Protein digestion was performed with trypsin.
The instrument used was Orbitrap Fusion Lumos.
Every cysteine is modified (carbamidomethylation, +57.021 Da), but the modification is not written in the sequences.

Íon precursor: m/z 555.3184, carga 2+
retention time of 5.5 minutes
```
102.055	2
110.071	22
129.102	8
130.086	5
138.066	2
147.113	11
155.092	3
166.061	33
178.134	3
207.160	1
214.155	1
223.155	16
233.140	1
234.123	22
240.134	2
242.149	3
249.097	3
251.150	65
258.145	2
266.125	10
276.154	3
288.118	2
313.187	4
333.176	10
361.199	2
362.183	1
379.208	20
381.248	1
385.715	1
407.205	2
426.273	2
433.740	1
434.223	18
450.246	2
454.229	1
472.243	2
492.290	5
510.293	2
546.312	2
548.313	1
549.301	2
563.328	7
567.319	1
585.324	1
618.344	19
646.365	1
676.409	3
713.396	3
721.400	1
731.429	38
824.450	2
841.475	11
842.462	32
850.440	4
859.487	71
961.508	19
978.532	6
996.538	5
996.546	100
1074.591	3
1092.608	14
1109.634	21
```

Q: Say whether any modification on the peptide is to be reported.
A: No reportable modification.

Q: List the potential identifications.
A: {"IHQLALTGEK": 0.99}

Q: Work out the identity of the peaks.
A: 102.055 (Imm-E) | 110.071 (Imm-H) | 129.102 (y1-H2O) | 130.086 (y1-NH3) | 147.113 (y1) | 214.155 (QL-CO internal) | 223.155 (a2) | 233.140 (b2-H2O) | 242.149 (QL internal) | 251.150 (b2) | 258.145 (y2-H2O) | 266.125 (HQ internal) | 276.154 (y2) | 288.118 (TGE internal) | 313.187 (QLA internal) | 333.176 (y3) | 361.199 (b3-H2O) | 362.183 (b3-NH3) | 379.208 (b3) | 426.273 (QLAL internal) | 434.223 (y4) | 450.246 (HQLA internal) | 492.290 (b4) | 546.312 (precursor-H2O++) | 563.328 (b5) | 618.344 (y6) | 676.409 (b6) | 731.429 (y7) | 841.475 (y8-H2O) | 842.462 (y8-NH3) | 859.487 (y8) | 978.532 (y9-H2O) | 996.546 (y9) | 1109.634 (precursor)

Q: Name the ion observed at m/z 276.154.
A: The signal at m/z 276.154 corresponds to y2, namely the last 2 residues (EK), charge 1+.